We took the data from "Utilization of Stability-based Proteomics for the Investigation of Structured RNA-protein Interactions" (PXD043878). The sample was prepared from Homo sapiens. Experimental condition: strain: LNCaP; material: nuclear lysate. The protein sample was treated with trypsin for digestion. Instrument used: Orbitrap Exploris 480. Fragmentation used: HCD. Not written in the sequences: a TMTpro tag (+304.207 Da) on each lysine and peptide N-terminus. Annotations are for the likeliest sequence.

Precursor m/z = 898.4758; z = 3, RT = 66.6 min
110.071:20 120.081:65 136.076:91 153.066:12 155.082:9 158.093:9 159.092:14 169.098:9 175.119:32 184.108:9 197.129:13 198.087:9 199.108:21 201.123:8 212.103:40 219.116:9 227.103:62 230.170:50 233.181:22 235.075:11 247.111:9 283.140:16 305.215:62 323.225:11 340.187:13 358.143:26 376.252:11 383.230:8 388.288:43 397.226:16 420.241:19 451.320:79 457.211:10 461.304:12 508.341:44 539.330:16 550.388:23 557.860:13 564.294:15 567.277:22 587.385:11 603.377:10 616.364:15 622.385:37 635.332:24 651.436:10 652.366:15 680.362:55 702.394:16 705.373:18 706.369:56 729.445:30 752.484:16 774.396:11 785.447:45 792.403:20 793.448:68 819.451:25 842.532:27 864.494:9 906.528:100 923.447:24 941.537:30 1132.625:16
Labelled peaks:
- y1 +K, 451.320
- y2 +G, 508.341
- y3 +N, 622.385
- y4 +Y, 785.447
- y6 +GV, 941.537
- b1 +D, 420.241
- b2 +M[Oxidation], 567.277
- b3 +I, 680.362
- b4 +I, 793.448
- b5 +L, 906.528
- b7 +PE, 1132.625
- b3-CH4SO, 616.364
- b4-CH4SO, 729.445
- b5-CH4SO, 842.532
- a3, 652.366
- LPE internal, 340.187
- imm Y, 136.076
- cleaved tag, 305.215
Assignment: DM[Oxidation]IILPEM[Oxidation]VGSMVGVYNGK (confidence 50%); else DM[Oxidation]IILPEMVGSM[Oxidation]VGVYNGK (confidence 45%)
Species: Homo sapiens